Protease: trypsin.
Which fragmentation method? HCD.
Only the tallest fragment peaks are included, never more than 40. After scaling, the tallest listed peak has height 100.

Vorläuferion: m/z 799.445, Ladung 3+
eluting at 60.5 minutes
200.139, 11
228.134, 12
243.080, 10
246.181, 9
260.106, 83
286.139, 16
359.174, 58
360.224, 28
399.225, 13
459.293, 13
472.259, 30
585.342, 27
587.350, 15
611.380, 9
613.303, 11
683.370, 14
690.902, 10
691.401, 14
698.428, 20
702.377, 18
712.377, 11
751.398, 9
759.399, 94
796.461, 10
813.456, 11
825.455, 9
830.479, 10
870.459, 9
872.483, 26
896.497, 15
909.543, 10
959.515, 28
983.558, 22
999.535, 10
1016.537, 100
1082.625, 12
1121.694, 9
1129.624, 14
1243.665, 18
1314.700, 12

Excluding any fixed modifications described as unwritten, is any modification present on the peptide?
Yes. To be listed: acetylation on K8.

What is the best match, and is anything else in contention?
- MQVILLDK(+42.01)VANLGSLGDQVNVK (confidence 0.99)

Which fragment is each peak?
200.139 int. QV-CO, 228.134 int. QV, 243.080 b2-NH3, 246.181 y2, 260.106 b2, 286.139 int. DK(+42.01), 359.174 b3, 360.224 y3, 399.225 int. LDK(+42.01), 459.293 y4, 472.259 b4, 585.342 b5, 587.350 y5, 690.902 b12²⁺, 691.401 b12²⁺ iso1, 698.428 b6, 702.377 y6, 759.399 y7, 813.456 b7, 872.483 y8, 959.515 y9, 983.558 b8, 1016.537 y10, 1082.625 b9, 1129.624 y11, 1243.665 y12, 1314.700 y13

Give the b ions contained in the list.
b2, b3, b4, b5, b6, b7, b8, b9 and b12.

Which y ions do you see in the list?
y2, y3, y4, y5, y6, y7, y8, y9, y10, y11, y12 and y13.

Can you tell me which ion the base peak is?
The peak at m/z 1016.537 comes from y10, that is, the last 10 residues (GSLGDQVNVK), charge 1+.